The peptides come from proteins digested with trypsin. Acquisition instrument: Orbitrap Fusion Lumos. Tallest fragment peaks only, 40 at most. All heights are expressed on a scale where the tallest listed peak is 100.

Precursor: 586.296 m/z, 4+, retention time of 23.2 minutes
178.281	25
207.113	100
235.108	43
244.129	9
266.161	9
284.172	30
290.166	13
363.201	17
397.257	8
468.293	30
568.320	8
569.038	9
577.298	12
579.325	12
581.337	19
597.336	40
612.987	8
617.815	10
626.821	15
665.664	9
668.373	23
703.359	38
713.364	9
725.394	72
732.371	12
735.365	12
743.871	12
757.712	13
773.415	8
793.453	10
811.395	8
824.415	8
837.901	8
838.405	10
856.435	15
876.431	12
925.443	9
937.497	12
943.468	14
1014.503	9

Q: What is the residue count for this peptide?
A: Peptide length = 21 residues.

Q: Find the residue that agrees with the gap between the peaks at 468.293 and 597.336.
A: The difference is 129.043, which corresponds to glutamate (E), residue mass 129.043.

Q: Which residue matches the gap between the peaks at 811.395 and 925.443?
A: Subtraction gives 114.048, which matches the residue mass of asparagine (N) (114.043).

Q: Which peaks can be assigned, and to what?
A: 207.113 -> a2, 235.108 -> b2, 244.129 -> int(DK), 266.161 -> y2-18, 284.172 -> y2, 290.166 -> y5-18^2, 363.201 -> y7^2, 397.257 -> y3, 468.293 -> y4, 579.325 -> y5-18, 597.336 -> y5, 665.664 -> y18^3, 668.373 -> y6, 703.359 -> y19^3, 725.394 -> y7, 743.871 -> b13^2, 757.712 -> y20^3, 811.395 -> b7, 837.901 -> b15^2, 838.405 -> b15^2 iso1, 856.435 -> y8, 876.431 -> y16^2, 925.443 -> b8, 943.468 -> y9, 1014.503 -> y10

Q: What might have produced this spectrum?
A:
  AYLDKYGNKFQASMGAEAIHK (confidence 99%)

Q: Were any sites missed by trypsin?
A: 2, C-terminal to K5 and K9.

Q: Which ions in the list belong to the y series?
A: y2, y3, y4, y5, y6, y7, y8, y9, y10, y16, y18, y19 and y20.